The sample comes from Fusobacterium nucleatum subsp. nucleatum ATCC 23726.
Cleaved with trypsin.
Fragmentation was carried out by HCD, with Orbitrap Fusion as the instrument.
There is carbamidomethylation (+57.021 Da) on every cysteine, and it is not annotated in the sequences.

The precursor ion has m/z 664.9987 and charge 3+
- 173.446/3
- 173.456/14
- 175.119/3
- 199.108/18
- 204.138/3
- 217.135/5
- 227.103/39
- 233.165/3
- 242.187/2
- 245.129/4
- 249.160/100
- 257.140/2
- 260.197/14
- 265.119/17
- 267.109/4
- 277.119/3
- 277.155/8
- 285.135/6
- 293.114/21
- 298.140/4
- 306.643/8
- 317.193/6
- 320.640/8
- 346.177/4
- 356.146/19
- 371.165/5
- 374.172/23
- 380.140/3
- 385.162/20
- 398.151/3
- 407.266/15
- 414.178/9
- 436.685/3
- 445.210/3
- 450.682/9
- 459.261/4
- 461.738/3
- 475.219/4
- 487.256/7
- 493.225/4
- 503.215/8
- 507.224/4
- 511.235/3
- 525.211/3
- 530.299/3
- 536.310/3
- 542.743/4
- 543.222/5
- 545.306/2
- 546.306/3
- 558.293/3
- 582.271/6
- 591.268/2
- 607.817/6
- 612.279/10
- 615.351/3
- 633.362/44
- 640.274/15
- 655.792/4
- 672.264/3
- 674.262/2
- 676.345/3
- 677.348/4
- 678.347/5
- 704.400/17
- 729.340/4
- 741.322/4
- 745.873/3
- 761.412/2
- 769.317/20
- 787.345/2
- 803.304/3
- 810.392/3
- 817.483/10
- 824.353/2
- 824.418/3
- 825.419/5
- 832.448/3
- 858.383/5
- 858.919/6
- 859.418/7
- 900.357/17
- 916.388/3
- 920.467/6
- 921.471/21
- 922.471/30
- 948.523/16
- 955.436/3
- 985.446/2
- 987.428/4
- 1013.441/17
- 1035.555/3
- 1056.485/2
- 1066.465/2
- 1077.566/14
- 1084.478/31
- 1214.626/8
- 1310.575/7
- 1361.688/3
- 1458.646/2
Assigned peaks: 260.20: y2, 407.27: y3, 204.14: y3²⁺, 536.31: y4, 633.36: y5, 704.40: y6, 817.48: y7, 948.52: y8, 1077.57: y9, 1214.63: y10, 607.82: y10²⁺, 1361.69: y11, 745.87: y12²⁺, 810.39: y13²⁺, 858.92: y14²⁺, 277.16: b2, 729.34: b12²⁺, 242.19: y2-H2O, 615.35: y5-H2O, 249.16: a2, 298.14: int APE, 356.15: int PEE, 374.17: int EML, 380.14: int HEM-H2O, 398.15: int HEM, 414.18: int EFH, 445.21: int EMLA, 487.26: int PEFL, 503.22: int PEEF, 511.24: int HEML, 543.22: int EEFH, 640.27: int PEEFH, 769.32: int PEEFHE, 859.42: y14²⁺+i
Assignment: YIPEEFHEMLAPEFLK - 99%
PTMs: none; Chemical formula: C95H137N19O26S; Precursor mass error: +2.0 ppm; Explained intensity: 47%; Backbone bonds with an ion: 13 of 15; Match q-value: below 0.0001; Species: Fusobacterium nucleatum; Precursor neutral mass: 1991.974 Da; Residues whose order the peaks leave open: Y1-I2, L15-K16